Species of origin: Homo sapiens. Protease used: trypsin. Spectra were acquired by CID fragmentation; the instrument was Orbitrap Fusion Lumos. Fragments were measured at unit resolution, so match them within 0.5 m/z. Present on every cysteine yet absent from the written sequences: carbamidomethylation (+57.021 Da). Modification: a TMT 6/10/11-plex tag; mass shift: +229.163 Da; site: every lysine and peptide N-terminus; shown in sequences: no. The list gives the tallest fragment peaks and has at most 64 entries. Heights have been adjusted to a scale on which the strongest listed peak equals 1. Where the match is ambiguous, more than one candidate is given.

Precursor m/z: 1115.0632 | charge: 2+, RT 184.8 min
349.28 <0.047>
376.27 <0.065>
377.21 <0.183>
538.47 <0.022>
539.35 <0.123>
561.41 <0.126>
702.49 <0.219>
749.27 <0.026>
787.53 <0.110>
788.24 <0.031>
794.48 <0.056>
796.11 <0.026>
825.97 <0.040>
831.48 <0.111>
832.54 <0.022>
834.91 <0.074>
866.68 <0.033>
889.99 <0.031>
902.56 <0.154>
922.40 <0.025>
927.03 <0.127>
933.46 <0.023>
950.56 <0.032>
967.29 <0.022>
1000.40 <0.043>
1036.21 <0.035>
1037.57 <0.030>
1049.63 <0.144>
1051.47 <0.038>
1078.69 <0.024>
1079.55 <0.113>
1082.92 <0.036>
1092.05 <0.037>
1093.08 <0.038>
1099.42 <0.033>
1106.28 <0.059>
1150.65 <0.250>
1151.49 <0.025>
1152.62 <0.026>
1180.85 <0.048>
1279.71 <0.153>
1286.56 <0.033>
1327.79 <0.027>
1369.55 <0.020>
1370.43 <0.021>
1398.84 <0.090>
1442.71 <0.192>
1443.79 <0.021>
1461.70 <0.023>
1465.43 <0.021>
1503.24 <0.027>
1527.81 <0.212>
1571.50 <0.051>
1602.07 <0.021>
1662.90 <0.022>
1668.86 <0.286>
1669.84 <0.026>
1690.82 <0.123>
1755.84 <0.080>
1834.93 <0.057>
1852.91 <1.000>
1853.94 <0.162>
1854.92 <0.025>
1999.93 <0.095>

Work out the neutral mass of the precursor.
Neutral mass: 2228.112 Da; formula: (m/z − 1.00728) × 2.

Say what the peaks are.
  376.27 y1
  539.35 y2
  702.49 y3
  831.48 y4
  902.56 y5
  1049.63 y6
  1150.65 y7
  1279.71 y8
  1442.71 y9
  1668.86 y11
  834.91 y11^2+
  1755.84 y12
  1852.91 y13
  927.03 y13^2+
  377.21 b1
  561.41 b3
  787.53 b5
  950.56 b6
  1079.55 b7
  1327.79 b9
  1398.84 b10
  1527.81 b11
  1690.82 b12
  1853.94 b13
  825.97 y11-H2O^2+
  1834.93 y13-H2O
  349.28 a1
  1152.62 a8
  1662.90 a12
  1106.28 precursor-H2O^2+
  832.54 y4 isotope
  1151.49 y7 isotope
  1443.79 y9 isotope
  1669.84 y11 isotope
  1854.92 b13 isotope

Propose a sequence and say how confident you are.
FPSPEYETFAEYYK
Assignment confidence: 99%

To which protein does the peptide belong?
Endoribonuclease Dicer (DICER1, Q9UPY3), residues 960 to 973.

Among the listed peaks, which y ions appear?
y1, y2, y3, y4, y5, y6, y7, y8, y9, y11, y12 and y13.

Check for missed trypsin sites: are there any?
None.